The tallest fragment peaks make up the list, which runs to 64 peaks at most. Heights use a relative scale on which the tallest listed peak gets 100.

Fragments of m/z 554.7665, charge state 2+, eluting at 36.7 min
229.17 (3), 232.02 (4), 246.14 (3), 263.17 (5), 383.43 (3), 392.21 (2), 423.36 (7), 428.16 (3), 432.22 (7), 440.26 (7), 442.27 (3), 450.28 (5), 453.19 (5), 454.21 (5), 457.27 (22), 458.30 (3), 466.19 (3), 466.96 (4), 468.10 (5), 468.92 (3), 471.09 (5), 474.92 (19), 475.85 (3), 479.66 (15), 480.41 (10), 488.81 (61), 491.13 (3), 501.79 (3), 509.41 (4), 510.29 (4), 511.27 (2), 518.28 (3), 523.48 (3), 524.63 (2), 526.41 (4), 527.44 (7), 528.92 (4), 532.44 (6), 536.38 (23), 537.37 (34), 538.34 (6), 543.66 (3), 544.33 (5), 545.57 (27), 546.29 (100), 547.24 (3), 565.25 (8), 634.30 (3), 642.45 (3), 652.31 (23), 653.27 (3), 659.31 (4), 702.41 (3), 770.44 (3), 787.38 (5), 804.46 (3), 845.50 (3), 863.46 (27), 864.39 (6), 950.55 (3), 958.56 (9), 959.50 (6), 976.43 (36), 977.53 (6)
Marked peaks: y2 (246.14), y4 (457.27), y5 (544.33), y6 (659.31), y7 (787.38), y8 (950.55), b4 (450.28), b5 (565.25), b6 (652.31), b8 (863.46), b9 (976.43), b9(2+) (488.81), y2-NH3 (229.17), y4-NH3 (440.26), y7-NH3 (770.44), b4-H2O (432.22), b6-H2O (634.30), b9-H2O (958.56), precursor-H2O(2+) (545.57), y4+i (458.30), b6+i (653.27), b8+i (864.39), b9+i (977.53)
Peptide candidates:
* TGYKDSPNLN [99%]
Chemical formula: C47H73N13O18
Calculated monoisotopic mass: 1107.5197 Da
Matched intensity: 45%
Backbone bonds with an ion: 7 of 9
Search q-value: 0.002
Precursor neutral mass: 1107.518 Da
Peptide ends: one end was not made by the enzyme

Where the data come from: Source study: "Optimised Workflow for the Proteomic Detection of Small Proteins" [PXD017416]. The sample: organism: Bacillus subtilis; strain: 168 trp+; material: cells; extract: Arg-C digest; method: LTQ Orbitrap Elite, CID. Which fragmentation method? CID. Fragment tolerance: 0.5 m/z.